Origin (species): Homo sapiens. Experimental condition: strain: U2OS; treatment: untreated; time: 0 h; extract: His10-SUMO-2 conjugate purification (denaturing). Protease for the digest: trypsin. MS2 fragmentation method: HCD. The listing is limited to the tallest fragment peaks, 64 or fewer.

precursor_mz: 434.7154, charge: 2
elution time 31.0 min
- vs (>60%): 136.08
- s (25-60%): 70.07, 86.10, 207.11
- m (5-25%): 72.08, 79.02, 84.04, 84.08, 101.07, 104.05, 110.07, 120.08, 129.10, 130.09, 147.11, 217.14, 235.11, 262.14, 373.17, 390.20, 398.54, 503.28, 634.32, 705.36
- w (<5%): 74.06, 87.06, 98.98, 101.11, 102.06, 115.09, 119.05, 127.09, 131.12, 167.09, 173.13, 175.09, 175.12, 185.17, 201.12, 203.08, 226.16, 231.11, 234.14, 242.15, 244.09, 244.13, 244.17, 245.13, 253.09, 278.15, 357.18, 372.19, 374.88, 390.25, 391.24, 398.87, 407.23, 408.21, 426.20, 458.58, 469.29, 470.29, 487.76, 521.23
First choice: YAMLQDK (99%)
Molecular formula: C38H61N9O12S
Calculated mass: 867.4160 Da
Precursor error: +0.2 ppm
Intensity explained: 71%
Bond coverage: 5 of 6
From protein: Death domain-associated protein 6 (DAXX, Q9UER7)
Protein positions: 379-385
Precursor neutral mass: 867.416 Da
Assigned peaks: 84.04 Q-NH3 immonium, 84.08 K-NH3 immonium, 86.10 L/I immonium, 101.07 Q immonium, 101.11 K immonium, 104.05 M immonium, 129.10 y1-H2O, 130.09 y1-NH3, 136.08 Y immonium, 147.11 y1, 175.09 int(AM-CO), 203.08 int(AM), 207.11 a2, 217.14 int(ML-CO), 235.11 b2, 242.15 int(LQ), 244.09 int(QD), 244.13 y2-H2O, 245.13 int(ML), 262.14 y2, 357.18 int(LQD), 372.19 y3-H2O, 373.17 y3-NH3, 390.20 y3, 426.20 prec-NH3²⁺, 634.32 y5, 705.36 y6